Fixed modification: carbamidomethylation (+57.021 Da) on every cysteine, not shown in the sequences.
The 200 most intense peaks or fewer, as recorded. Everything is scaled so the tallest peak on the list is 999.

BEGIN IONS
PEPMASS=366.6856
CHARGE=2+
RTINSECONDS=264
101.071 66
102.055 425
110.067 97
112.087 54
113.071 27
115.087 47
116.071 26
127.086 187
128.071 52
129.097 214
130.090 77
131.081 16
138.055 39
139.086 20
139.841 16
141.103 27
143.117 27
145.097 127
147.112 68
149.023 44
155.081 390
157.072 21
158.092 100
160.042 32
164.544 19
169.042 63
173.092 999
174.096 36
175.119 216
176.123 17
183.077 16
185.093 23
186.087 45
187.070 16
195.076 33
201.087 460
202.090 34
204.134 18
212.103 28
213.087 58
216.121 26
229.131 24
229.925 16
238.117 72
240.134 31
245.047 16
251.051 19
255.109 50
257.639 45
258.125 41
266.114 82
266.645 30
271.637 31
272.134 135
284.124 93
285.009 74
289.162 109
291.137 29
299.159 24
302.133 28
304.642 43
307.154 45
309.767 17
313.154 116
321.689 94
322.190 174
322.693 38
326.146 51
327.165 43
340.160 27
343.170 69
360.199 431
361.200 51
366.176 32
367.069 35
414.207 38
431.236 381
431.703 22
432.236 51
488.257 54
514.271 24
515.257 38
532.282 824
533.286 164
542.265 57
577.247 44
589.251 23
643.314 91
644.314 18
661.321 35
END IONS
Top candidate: AETAANR (firm, 99%)
Modifications: none
Calculated monoisotopic mass: 731.3562 Da
Bond coverage: 6 of 6
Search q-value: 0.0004
Residues whose order the peaks leave open: none
Peak labels: 175.119 = y1; 289.162 = y2; 360.199 = y3; 431.236 = y4; 216.121 = y4²⁺; 532.282 = y5; 266.645 = y5²⁺; 661.321 = y6; 201.087 = b2; 302.133 = b3; 158.092 = y1-NH3; 272.134 = y2-NH3; 343.170 = y3-NH3; 414.207 = y4-NH3; 514.271 = y5-H2O; 515.257 = y5-NH3; 257.639 = y5-H2O²⁺; 643.314 = y6-H2O; 183.077 = b2-H2O; 284.124 = b3-H2O; 173.092 = a2; 186.087 = int AN; 102.055 = immonium E; 112.087 = immonium R-NH3; 174.096 = a2 isotope; 176.123 = y1 isotope; 202.090 = b2 isotope; 361.200 = y3 isotope; 432.236 = y4 isotope; 533.286 = y5 isotope; 644.314 = y6-H2O isotope

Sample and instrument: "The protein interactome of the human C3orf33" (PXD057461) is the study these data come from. Sample organism: Homo sapiens. RIPA/IP buffer lysis, anti-Flag M2 magnetic bead pull-down, 3xFlag peptide elution, reduction, alkylation, trypsin digestion, C18 desalting; LC-MS/MS on Q Exactive. Sample conditions: strain: U2OS; material: cells; genotype: stable expression of 3xFlag-tagged C3orf33; treatment: anti-Flag affinity purification; medium: DMEM high glucose with 10% FBS; extract: anti-Flag bead eluate (3xFlag peptide competition). Digested with trypsin. Mass spectrometer used: Q Exactive.